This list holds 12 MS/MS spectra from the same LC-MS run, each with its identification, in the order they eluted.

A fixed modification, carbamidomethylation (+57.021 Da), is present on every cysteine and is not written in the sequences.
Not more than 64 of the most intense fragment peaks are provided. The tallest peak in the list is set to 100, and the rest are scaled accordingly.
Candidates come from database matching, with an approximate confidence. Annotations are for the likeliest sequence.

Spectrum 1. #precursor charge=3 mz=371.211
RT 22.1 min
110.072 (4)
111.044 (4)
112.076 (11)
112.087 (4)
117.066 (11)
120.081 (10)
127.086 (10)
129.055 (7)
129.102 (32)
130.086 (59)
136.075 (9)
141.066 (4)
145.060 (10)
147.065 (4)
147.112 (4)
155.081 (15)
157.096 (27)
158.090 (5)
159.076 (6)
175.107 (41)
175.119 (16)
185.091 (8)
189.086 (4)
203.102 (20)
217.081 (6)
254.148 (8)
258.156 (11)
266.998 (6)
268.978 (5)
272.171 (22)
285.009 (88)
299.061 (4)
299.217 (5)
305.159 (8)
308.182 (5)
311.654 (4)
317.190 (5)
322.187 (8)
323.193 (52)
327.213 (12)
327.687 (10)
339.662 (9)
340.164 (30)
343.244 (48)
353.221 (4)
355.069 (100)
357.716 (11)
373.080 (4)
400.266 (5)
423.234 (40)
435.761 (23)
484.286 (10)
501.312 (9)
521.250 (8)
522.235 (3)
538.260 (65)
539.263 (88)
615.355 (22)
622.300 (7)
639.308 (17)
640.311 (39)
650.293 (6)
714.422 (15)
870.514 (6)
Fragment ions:
| m/z | ion |
|---|---|
| 323.193 | y9³⁺ |
| 435.761 | y8²⁺ |
| 615.355 | y5 |
| 272.171 | y2 |
| 175.119 | y1 |
| 714.422 | y6 |
| 117.066 | a2 |
| 357.716 | y6²⁺ |
| 484.286 | y9²⁺ |
| 145.060 | b2 |
| 501.312 | y4 |
| 870.514 | y8 |
| 158.090 | y1-NH3 |
| 400.266 | y3 |
| 308.182 | y5²⁺ |
| 112.087 | R-NH3 immonium |
Peptide call: SGPGVVNTKPR
Estimated probability: 90%
Other contenders: none

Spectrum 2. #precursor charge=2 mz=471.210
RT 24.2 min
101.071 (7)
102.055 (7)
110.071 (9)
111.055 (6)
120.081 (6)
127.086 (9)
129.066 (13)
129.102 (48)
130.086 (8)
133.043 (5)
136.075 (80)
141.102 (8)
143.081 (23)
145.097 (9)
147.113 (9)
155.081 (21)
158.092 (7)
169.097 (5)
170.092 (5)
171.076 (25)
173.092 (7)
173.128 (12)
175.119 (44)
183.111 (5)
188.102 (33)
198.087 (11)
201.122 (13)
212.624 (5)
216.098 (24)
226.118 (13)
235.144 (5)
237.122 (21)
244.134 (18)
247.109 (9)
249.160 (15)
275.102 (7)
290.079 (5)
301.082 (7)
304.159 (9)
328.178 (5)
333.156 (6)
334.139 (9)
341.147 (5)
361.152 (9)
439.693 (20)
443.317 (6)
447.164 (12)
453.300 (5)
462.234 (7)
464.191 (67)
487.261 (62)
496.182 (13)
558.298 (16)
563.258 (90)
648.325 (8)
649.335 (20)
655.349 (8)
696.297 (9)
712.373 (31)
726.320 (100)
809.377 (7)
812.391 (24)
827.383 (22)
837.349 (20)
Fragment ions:
| m/z | ion |
|---|---|
| 726.320 | y5 |
| 563.258 | y4 |
| 136.075 | Y immonium |
| 464.191 | y3 |
| 175.119 | y1 |
| 188.102 | a2 |
| 216.098 | b2 |
| 827.383 | y6 |
| 447.164 | y3-NH3 |
| 198.087 | b2-H2O |
| 361.152 | b3-H2O |
| 304.159 | y2 |
| 158.092 | y1-NH3 |
| 102.055 | E immonium |
| 133.043 | C(cam) immonium |
| 290.079 | internal CE |
Peptide call: NTYVCER
Estimated probability: 99%
Other contenders: none

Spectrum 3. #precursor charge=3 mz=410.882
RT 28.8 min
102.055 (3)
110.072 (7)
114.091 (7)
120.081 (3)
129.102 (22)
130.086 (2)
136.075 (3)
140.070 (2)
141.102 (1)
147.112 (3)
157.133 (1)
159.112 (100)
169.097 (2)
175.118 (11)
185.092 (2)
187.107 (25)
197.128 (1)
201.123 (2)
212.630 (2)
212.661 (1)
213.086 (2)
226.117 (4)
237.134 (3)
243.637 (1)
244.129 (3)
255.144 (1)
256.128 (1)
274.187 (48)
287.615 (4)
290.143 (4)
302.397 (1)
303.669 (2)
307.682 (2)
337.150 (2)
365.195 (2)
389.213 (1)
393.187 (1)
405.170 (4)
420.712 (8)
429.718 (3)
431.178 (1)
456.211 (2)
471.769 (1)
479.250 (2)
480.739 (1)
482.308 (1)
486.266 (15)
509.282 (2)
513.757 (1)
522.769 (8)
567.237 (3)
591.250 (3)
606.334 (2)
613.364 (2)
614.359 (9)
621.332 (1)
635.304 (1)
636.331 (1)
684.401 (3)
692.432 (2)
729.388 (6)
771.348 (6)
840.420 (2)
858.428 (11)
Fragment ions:
| m/z | ion |
|---|---|
| 159.112 | a2 |
| 274.187 | y2 |
| 187.107 | b2 |
| 486.266 | y4 |
| 858.428 | y7 |
| 175.118 | y1 |
| 614.359 | y5 |
| 522.769 | y9²⁺ |
| 420.712 | y7-H2O²⁺ |
| 729.388 | y6 |
| 244.129 | internal DK |
| 429.718 | y7²⁺ |
| 102.055 | E immonium |
| 479.250 | y8²⁺ |
| 185.092 | internal PD-CO |
| 213.086 | internal PD |
| 169.097 | b2-H2O |
| 840.420 | y7-H2O |
| 307.682 | y5²⁺ |
| 365.195 | y6²⁺ |
| 456.211 | internal DKPD |
| 431.178 | internal SVED |
| 256.128 | b3-H2O |
| 389.213 | y3 |
| 243.637 | y4²⁺ |
Peptide call: SVSVEDKPDVR
Estimated probability: 99%
Other contenders: none

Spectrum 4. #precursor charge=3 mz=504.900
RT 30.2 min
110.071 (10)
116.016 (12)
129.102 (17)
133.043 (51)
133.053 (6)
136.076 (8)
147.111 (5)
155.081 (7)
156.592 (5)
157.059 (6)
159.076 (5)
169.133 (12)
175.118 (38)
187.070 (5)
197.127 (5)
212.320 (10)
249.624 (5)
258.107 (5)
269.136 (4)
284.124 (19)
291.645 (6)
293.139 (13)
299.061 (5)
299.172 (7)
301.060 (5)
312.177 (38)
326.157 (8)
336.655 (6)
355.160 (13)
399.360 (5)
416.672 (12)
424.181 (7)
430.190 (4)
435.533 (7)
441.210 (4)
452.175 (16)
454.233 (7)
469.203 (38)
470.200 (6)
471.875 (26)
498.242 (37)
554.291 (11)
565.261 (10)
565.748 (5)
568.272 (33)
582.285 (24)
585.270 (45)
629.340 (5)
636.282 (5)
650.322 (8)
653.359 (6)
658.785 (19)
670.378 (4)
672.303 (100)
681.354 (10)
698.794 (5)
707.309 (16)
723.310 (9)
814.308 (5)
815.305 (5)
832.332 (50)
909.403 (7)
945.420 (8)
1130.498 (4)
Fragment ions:
| m/z | ion |
|---|---|
| 672.303 | y6 |
| 133.043 | C(cam) immonium |
| 832.332 | y7 |
| 585.270 | y5 |
| 175.118 | y1 |
| 312.177 | y2 |
| 469.203 | internal PGEAN |
| 498.242 | y4 |
| 568.272 | b6 |
| 471.875 | y13³⁺ |
| 582.285 | internal PGEANL |
| 658.785 | y12²⁺ |
| 284.124 | internal PGE |
| 707.309 | y13²⁺ |
| 355.160 | internal PGEA |
| 293.139 | y5²⁺ |
| 169.133 | a2 |
| 416.672 | y7²⁺ |
| 110.071 | H immonium |
| 681.354 | b7 |
| 945.420 | y8 |
| 454.233 | b5 |
| 155.081 | internal PG |
| 299.172 | internal ANL |
| 336.655 | y6²⁺ |
| 653.359 | a7 |
| 470.200 | internal PGEAN iso1 |
| 698.794 | y13-NH3²⁺ |
| 187.070 | internal GE |
| 197.127 | b2 |
| 815.305 | y7-NH3 |
| 258.107 | internal GEA |
| 156.592 | y2²⁺ |
| 159.076 | internal GE-CO |
| 565.748 | y10²⁺ |
| 249.624 | y4²⁺ |
| 1130.498 | y10 |
Peptide call: VPGEANLCSSGEHR
Estimated probability: 99%
Other contenders: none

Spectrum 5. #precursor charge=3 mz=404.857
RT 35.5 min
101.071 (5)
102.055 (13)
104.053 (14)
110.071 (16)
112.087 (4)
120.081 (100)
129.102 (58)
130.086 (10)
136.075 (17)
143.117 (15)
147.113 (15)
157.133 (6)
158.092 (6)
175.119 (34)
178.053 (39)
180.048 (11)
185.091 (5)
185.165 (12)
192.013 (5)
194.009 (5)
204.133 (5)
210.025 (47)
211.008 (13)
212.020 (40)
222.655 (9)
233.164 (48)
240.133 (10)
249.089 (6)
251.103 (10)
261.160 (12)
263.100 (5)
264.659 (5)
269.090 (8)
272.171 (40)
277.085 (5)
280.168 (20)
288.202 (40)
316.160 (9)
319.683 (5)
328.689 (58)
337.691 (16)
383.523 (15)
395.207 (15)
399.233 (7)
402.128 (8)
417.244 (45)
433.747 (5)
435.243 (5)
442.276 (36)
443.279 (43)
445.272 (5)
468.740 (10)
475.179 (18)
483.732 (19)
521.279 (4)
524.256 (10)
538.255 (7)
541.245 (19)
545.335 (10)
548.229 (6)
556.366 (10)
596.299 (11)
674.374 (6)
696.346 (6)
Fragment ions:
| m/z | ion |
|---|---|
| 120.081 | F immonium |
| 328.689 | y5-H2O²⁺ |
| 417.244 | y3 |
| 288.202 | y2 |
| 175.119 | y1 |
| 475.179 | b4-CH4SO |
| 337.691 | y5²⁺ |
| 383.523 | p-CH4SO³⁺ |
| 395.207 | y6²⁺ |
| 104.053 | M immonium |
| 102.055 | E immonium |
| 545.335 | y4 |
| 524.256 | y8-H2O²⁺ |
| 468.740 | y7²⁺ |
| 399.233 | y3-H2O |
| 674.374 | y5 |
| 158.092 | y1-NH3 |
| 249.089 | a2 |
| 264.659 | y4-NH3²⁺ |
| 277.085 | b2 |
| 112.087 | R-NH3 immonium |
Peptide call: M[+15.9949]EFDEKELR
Estimated probability: 99%
Other contenders: none

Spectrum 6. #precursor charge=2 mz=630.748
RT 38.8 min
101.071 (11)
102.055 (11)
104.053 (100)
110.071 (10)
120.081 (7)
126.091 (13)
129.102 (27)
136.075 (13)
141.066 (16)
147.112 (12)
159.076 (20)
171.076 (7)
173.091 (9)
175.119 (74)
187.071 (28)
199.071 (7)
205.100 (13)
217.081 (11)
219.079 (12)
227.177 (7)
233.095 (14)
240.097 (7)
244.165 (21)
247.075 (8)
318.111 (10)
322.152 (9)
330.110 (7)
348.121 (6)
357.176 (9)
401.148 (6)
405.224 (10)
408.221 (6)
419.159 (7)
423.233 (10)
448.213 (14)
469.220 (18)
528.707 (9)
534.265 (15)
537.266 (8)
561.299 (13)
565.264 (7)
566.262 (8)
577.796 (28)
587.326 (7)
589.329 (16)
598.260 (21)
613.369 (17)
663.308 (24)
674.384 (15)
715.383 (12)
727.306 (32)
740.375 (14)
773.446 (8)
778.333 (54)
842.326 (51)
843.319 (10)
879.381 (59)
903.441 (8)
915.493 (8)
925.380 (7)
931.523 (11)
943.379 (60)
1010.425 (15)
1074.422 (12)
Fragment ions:
| m/z | ion |
|---|---|
| 104.053 | M immonium |
| 175.119 | y1 |
| 943.379 | y7 |
| 879.381 | y7-CH4SO |
| 778.333 | y6-CH4SO |
| 842.326 | y6 |
| 727.306 | y5 |
| 187.071 | b2 |
| 663.308 | y5-CH4SO |
| 598.260 | y4 |
| 159.076 | a2 |
| 469.220 | y3 |
| 1010.425 | y8-CH4SO |
| 534.265 | y4-CH4SO |
| 233.095 | internal MT |
| 205.100 | internal MT-CO |
| 219.079 | internal DM-CO |
| 1074.422 | y8 |
| 102.055 | E immonium |
| 217.081 | internal TD |
| 405.224 | y3-CH4SO |
| 318.111 | b3 |
| 843.319 | y6 iso1 |
| 528.707 | y8-H2O²⁺ |
| 322.152 | y2 |
| 247.075 | internal DM |
| 120.081 | F immonium |
| 330.110 | internal DMT-H2O |
| 199.071 | internal TD-H2O |
| 419.159 | b4 |
| 348.121 | internal DMT |
| 401.148 | b4-H2O |
Peptide call: ADMTDEEFM[+15.9949]R
Estimated probability: 99%
Other contenders: none

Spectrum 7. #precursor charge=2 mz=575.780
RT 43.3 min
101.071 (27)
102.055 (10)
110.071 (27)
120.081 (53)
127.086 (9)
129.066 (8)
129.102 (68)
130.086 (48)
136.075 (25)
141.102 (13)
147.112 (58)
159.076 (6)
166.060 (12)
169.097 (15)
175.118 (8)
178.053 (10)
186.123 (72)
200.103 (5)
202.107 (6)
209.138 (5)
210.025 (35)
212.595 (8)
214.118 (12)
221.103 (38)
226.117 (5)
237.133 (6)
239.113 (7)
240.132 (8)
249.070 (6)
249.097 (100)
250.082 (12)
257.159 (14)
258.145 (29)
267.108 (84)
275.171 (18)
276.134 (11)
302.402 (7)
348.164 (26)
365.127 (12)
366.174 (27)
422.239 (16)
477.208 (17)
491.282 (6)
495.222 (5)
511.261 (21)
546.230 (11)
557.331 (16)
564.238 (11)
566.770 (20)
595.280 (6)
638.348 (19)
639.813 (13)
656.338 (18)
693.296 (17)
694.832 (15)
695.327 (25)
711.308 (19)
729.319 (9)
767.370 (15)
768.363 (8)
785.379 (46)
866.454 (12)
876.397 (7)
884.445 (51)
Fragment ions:
| m/z | ion |
|---|---|
| 249.097 | b2-H2O |
| 267.108 | b2 |
| 129.102 | y1-H2O |
| 147.112 | y1 |
| 120.081 | F immonium |
| 884.445 | y7 |
| 130.086 | y1-NH3 |
| 785.379 | y6 |
| 258.145 | y2-NH3 |
| 110.071 | H immonium |
| 101.071 | Q immonium |
| 366.174 | b3 |
| 348.164 | b3-H2O |
| 511.261 | y8²⁺ |
| 566.770 | p-H2O²⁺ |
| 711.308 | b6-H2O |
| 275.171 | y2 |
| 656.338 | y5 |
| 477.208 | b4-H2O |
| 422.239 | y3 |
| 767.370 | y6-H2O |
| 257.159 | y2-H2O |
| 564.238 | b5-H2O |
| 276.134 | internal FQ |
| 102.055 | a1 |
| 729.319 | b6 |
| 768.363 | y6-NH3 |
| 239.113 | a2 |
| 876.397 | b7 |
| 237.133 | internal HV |
| 495.222 | b4 |
| 209.138 | internal HV-CO |
Peptide call: EHVESFFQK
Estimated probability: 99%
Other contenders: none

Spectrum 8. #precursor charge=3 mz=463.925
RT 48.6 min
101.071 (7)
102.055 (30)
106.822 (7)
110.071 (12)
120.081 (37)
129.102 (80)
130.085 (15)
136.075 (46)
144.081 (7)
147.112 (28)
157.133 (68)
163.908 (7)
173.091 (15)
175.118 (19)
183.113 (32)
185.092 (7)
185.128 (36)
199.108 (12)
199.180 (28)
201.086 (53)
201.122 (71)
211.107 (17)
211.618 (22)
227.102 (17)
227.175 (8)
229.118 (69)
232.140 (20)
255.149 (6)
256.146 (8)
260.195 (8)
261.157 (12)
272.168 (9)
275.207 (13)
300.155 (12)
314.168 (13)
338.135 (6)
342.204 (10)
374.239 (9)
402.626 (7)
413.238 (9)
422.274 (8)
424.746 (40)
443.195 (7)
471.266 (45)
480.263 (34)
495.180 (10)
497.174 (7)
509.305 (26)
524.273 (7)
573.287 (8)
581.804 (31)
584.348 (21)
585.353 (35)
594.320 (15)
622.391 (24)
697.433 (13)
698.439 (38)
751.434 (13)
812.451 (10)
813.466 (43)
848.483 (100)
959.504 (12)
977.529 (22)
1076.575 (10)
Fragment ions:
| m/z | ion |
|---|---|
| 848.483 | y7 |
| 129.102 | y1-H2O |
| 157.133 | a2 |
| 424.746 | y7²⁺ |
| 120.081 | F immonium |
| 185.128 | b2 |
| 480.263 | y8-H2O²⁺ |
| 102.055 | E immonium |
| 147.112 | y1 |
| 509.305 | y4 |
| 622.391 | y5 |
| 977.529 | y8 |
| 594.320 | y10-H2O²⁺ |
| 130.085 | y1-NH3 |
| 751.434 | y6 |
| 275.207 | y2 |
| 314.168 | b3 |
| 959.504 | y8-H2O |
| 300.155 | internal AEV |
| 413.238 | b4 |
| 422.274 | y3 |
| 524.273 | b5-H2O |
Peptide call: LAEVEPELSFKK
Estimated probability: 99%
Other contenders: none
Likely also present: IDLLAQPR (2+), giving y1 175.118, b2 229.118, y2 272.168, b3 342.204, y4 471.266, y5 584.348, y6 697.433, y7 812.451

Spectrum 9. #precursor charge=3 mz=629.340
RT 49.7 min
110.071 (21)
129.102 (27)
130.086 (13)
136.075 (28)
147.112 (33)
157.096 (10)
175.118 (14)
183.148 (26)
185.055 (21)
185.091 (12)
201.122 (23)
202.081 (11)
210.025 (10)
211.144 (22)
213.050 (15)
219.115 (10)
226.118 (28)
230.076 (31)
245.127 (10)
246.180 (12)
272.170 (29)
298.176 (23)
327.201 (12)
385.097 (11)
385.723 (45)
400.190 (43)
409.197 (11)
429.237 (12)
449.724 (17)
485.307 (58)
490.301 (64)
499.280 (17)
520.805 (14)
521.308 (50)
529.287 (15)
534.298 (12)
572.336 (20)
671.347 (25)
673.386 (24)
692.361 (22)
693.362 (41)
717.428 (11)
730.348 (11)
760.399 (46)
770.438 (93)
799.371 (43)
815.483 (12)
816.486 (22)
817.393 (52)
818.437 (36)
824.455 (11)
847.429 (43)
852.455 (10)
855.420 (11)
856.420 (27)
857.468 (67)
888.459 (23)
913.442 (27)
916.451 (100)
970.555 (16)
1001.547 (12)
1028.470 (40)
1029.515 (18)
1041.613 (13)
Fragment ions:
| m/z | ion |
|---|---|
| 916.451 | b8 |
| 770.438 | y8 |
| 857.468 | y9 |
| 485.307 | y5 |
| 817.393 | b7 |
| 385.723 | y8²⁺ |
| 400.190 | b7-H2O²⁺ |
| 799.371 | b7-H2O |
| 147.112 | y1 |
| 226.118 | internal PGA |
| 129.102 | y1-H2O |
| 673.386 | y7 |
| 201.122 | internal SI |
| 888.459 | a8 |
| 298.176 | internal PSI |
| 572.336 | y6 |
| 449.724 | b8-H2O²⁺ |
| 970.555 | y10 |
| 130.086 | y1-NH3 |
| 185.091 | internal PS |
| 429.237 | y9²⁺ |
| 409.197 | b7²⁺ |
| 730.348 | b6 |
| 157.096 | internal PS-CO |
| 852.455 | b8-CH4SO |
Peptide call: M[+15.9949]ERPSISVISPTSPGALK
Estimated probability: 99%
Other contenders: none

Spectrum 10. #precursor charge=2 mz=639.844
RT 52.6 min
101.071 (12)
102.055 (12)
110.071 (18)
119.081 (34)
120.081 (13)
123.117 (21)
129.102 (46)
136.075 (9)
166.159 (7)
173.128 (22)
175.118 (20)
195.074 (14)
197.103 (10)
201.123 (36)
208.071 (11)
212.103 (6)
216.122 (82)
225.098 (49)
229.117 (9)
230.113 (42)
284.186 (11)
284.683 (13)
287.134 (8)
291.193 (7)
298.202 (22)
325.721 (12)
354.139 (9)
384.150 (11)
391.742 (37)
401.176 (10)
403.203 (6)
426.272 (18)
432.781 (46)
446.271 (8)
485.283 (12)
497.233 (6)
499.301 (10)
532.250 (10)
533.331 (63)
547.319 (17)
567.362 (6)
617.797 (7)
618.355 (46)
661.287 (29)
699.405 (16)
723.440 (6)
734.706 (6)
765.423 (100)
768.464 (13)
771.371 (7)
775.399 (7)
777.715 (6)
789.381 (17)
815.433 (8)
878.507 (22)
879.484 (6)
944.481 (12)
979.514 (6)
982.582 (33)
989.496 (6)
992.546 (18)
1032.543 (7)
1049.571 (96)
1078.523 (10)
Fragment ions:
| m/z | ion |
|---|---|
| 765.423 | y7 |
| 1049.571 | y10 |
| 618.355 | y6 |
| 230.113 | b2 |
| 878.507 | y8 |
| 175.118 | y1 |
| 992.546 | y9 |
| 547.319 | y5 |
| 120.081 | F immonium |
| 101.071 | Q immonium |
| 384.150 | b4-NH3 |
| 401.176 | b4 |
| 287.134 | b3 |
| 446.271 | y4 |
| 1032.543 | y10-NH3 |
| 497.233 | b5-NH3 |
| 212.103 | b2-H2O |
Peptide call: TQGNIFATSALR
Estimated probability: 99%
Other contenders: none

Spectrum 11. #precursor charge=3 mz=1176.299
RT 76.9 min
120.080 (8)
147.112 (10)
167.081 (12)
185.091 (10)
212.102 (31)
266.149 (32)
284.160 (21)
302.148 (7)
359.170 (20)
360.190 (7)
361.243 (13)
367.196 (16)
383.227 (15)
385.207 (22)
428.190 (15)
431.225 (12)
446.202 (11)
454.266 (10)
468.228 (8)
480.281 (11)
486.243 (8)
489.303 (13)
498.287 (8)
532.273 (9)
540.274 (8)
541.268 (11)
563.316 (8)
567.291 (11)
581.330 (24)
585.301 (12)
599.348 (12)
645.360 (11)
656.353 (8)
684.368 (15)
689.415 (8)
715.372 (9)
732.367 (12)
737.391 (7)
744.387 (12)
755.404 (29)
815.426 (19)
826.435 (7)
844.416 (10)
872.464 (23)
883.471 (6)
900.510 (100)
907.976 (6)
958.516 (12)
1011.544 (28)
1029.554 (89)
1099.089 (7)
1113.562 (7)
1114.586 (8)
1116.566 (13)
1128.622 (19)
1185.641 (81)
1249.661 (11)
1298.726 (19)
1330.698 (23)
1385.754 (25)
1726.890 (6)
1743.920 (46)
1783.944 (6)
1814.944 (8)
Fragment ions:
| m/z | ion |
|---|---|
| 900.510 | y8 |
| 1029.554 | b10 |
| 1185.641 | y11 |
| 1743.920 | y16 |
| 266.149 | internal PSV-H2O |
| 212.102 | internal PN |
| 1011.544 | b10-H2O |
| 1385.754 | y13 |
| 581.330 | b6-H2O |
| 872.464 | y16²⁺ |
| 1330.698 | b13 |
| 385.207 | internal TPSV |
| 284.160 | internal PSV |
| 359.170 | internal PNF |
| 1128.622 | y10 |
| 1298.726 | y12 |
| 815.426 | y15-NH3²⁺ |
| 383.227 | internal PSVV |
| 489.303 | y4 |
| 361.243 | y3 |
| 167.081 | internal PS-H2O |
| 585.301 | internal PVYAPG |
| 431.225 | internal PVYA |
| 958.516 | b9 |
| 446.202 | internal PNFS |
| 480.281 | b5-H2O |
| 1249.661 | y24²⁺ |
| 147.112 | y1 |
| 454.266 | internal PSVVA |
| 185.091 | internal PS |
| 498.287 | b5 |
| 120.080 | F immonium |
| 1814.944 | y17 |
| 689.415 | y6 |
| 540.274 | internal PNSLQ |
| 1099.089 | y21²⁺ |
| 360.190 | internal PVY |
| 302.148 | internal PGF |
| 907.976 | y17²⁺ |
| 1726.890 | y16-NH3 |
| 1783.944 | b18 |
Peptide call: LTPSVTPVYAPGFPSVVAPNFSLGVEPNSLQTLK
Estimated probability: 90%
Other contenders: none

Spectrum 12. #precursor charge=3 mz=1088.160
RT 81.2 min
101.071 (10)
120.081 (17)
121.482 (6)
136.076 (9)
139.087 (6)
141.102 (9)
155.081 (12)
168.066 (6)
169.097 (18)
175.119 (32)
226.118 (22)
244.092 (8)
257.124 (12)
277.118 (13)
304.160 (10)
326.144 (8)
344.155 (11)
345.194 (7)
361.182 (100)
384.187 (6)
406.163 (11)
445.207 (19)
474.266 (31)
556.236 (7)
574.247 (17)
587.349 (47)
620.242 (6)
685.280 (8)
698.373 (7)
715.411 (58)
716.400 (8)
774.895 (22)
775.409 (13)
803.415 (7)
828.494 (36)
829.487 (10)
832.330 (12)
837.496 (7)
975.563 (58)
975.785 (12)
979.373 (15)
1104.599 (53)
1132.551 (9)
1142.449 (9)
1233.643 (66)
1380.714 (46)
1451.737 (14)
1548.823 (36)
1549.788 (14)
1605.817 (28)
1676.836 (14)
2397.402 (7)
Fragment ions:
| m/z | ion |
|---|---|
| 361.182 | y3 |
| 1233.643 | y10 |
| 715.411 | y6 |
| 975.563 | y8 |
| 1104.599 | y9 |
| 587.349 | y5 |
| 1380.714 | y11 |
| 828.494 | y7 |
| 1548.823 | y13 |
| 175.119 | y1 |
| 474.266 | y4 |
| 1605.817 | y14 |
| 226.118 | internal AGP |
| 774.895 | y13²⁺ |
| 445.207 | b5 |
| 169.097 | internal PA |
| 574.247 | b6 |
| 120.081 | F immonium |
| 979.373 | b9 |
| 1451.737 | y12 |
| 1676.836 | y15 |
| 775.409 | y13²⁺ iso1 |
| 277.118 | internal FE |
| 257.124 | b3 |
| 155.081 | internal GP |
| 832.330 | b8 |
| 406.163 | internal FEE |
| 344.155 | b4 |
| 829.487 | y7 iso1 |
| 101.071 | a2 |
| 304.160 | y2 |
| 141.102 | internal PA-CO |
| 136.076 | Y immonium |
| 326.144 | b4-H2O |
| 685.280 | b7-H2O |
| 244.092 | internal NE |
| 803.415 | y14²⁺ |
| 698.373 | y6-NH3 |
| 556.236 | b6-H2O |
Peptide call: AGQSTEEEM[+15.9949]YNNESAGPAFEEFLQLLGER
Estimated probability: 90%
Other contenders: none

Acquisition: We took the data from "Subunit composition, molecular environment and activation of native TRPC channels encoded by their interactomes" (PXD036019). Species in the dataset: Mus musculus and Rattus norvegicus. Sample details: material: brain plasma membrane-enriched fraction; genotype: TRPC1 knockout; treatment: affinity purification with anti-TRPC1 antibodies (1A+1B); extract: solubilised in ComplexioLyte CL-91. Protease: trypsin.